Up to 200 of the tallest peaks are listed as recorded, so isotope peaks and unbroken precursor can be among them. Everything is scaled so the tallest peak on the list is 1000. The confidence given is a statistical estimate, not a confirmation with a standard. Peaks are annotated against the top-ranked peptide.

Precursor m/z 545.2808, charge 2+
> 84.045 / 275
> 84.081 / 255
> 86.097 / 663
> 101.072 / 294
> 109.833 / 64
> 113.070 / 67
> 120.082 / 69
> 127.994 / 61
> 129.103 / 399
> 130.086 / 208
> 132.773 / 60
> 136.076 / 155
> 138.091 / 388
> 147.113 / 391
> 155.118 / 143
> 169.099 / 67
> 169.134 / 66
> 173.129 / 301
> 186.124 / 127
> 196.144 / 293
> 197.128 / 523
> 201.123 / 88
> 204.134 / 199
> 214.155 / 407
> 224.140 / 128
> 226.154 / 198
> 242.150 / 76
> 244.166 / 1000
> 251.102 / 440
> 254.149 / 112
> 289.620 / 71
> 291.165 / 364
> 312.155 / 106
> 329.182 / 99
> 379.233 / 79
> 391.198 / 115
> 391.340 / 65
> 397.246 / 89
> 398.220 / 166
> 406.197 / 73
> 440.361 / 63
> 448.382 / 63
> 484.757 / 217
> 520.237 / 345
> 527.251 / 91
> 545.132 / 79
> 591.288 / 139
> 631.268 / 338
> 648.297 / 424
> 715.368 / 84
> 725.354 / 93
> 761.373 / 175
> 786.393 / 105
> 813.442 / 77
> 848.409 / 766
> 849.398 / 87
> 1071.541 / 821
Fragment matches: immonium Q-NH3 = 84.045; immonium K-NH3 = 84.081; immonium L/I = 86.097; a1 = 101.072; y1-H2O = 129.103; y1-NH3 = 130.086; y1 = 147.113; internal LS-CO = 173.129; y2-H2O = 186.124; internal LS = 201.123; y2 = 204.134; a2 = 214.155; b2-H2O = 224.140; b2 = 242.150; y3 = 291.165; b3-NH3 = 312.155; b3 = 329.182; y4 = 406.197; y5 = 520.237; y6-NH3 = 631.268; y6 = 648.297; y7 = 761.373; y8 = 848.409
Ranked matches:
#1 QLSLQNDSGK	very strong, 99%
Mods: none
Molecular formula: C44H76N14O18
Calculated monoisotopic mass: 1088.5462 Da
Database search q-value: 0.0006
Protein: DUF4861 domain-containing protein (Fjoh_4229, A5FC29)
Residues: 52-61
Protein's organism: Flavobacterium johnsoniae
Observed mass: 1088.547 Da
Stretches of unproven order: Q1-L2

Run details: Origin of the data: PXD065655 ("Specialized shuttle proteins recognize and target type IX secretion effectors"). This sample is of Flavobacterium johnsoniae origin. The sample: strain: CJ1827 (streptomycin-resistant derivative of ATCC 17061); material: cell lysate; medium: Casitone Yeast Extract (CYE); extract: anti-GFP co-immunoprecipitation after DSSO cross-linking. The protease used was trypsin. For these measurements the instrument was Q Exactive Plus. The software merged each recognised isotope cluster into one peak at charge 1.